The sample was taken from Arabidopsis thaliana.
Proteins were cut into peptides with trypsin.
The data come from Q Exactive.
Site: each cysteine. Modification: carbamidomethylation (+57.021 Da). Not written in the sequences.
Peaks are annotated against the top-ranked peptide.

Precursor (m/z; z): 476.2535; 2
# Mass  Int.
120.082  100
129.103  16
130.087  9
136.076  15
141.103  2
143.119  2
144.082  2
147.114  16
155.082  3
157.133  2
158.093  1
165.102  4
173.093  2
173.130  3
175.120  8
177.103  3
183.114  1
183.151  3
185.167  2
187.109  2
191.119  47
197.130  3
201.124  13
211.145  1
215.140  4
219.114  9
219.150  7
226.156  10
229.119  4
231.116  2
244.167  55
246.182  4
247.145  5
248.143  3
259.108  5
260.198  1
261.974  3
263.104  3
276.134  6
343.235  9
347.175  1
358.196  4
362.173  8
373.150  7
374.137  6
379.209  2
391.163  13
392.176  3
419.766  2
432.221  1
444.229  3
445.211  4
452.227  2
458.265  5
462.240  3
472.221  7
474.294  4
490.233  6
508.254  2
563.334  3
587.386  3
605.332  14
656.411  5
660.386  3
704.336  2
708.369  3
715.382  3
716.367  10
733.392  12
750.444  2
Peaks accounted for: 120.08 imm(F), 244.17 y2, 191.12 a2, 147.11 y1, 129.10 y1-H2O, 605.33 y5, 391.16 internal QFD, 733.39 y6, 226.16 y2-H2O, 716.37 y6-NH3, 219.11 b2, 130.09 y1-NH3, 343.24 y3, 362.17 internal FDV, 276.13 internal FQ, 490.23 internal QFDV, 458.27 y4, 358.20 y6-H2O++, 715.38 y6-H2O, 197.13 internal VP, 263.10 internal FD, 248.14 internal FQ-CO, 347.18 b3, 432.22 y7-NH3++
Leading candidate: AFQFDVPK, 99%
PTMs: none; Molecular formula: C46H66N10O12; Mass error: +6.6 ppm; Bonds covered: 6 of 7; Residues whose order the peaks leave open: A1-F2